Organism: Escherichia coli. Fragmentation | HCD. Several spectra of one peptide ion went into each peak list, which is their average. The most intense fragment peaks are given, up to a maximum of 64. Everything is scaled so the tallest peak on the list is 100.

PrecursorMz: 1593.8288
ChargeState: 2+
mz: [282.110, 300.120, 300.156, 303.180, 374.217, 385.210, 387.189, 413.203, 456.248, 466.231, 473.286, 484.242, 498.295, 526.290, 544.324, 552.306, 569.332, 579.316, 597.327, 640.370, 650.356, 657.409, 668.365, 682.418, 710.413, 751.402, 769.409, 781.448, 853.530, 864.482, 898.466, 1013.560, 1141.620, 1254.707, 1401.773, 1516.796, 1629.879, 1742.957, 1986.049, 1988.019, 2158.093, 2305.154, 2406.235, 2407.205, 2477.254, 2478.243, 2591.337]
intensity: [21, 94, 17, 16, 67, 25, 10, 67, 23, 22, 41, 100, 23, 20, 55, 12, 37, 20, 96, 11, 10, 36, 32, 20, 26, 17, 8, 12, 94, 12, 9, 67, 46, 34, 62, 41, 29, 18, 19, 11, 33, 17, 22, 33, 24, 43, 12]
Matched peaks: y2 +QR (303.180), y3 +A (374.217), y4 +V (473.286), y5 +A (544.324), y6 +L (657.409), y8 +PV (853.530), y9 +C(+57.02) (1013.560), y10 +Q (1141.620), y11 +L (1254.707), y12 +F (1401.773), y13 +D (1516.796), y14 +L (1629.879), y15 +L (1742.957), y17 +NE (1986.049), y19 +GD (2158.093), y20 +F (2305.154), y21 +T (2406.235), y22 +A (2477.254), b4 (413.203), b5 +L (526.290), b6 +A (597.327), b7 +I (710.413), b8 +A (781.448), b6-18 (579.316), b9-18 (864.482), a4 (385.210), a5 (498.295), a6 (569.332), a7 (682.418), int PSD-18 (282.110), int PSD (300.120), int DLA (300.156), int SDLA (387.189), int PSDLA (484.242), y21 isotope (2407.205), y22 isotope (2478.243)
Call: LPSDLAIATFGDNELLDFLQC(+57.02)PVLAVAQR
How sure: near certain
Other contenders: none found
PTMs: carbamidomethylation on C21 | Elemental formula: C143H228N36O44S | Monoisotopic mass: 3185.6431 Da | Share of listed intensity explained: 89% | Protein: Catabolite repressor/activator (cra, P0ACP1) | Residues: 264-292 | Protein's organism: Escherichia coli | Residues the ladder does not order: L1-D4, G11-D12, N13-E14, P22-V23, Q28-R29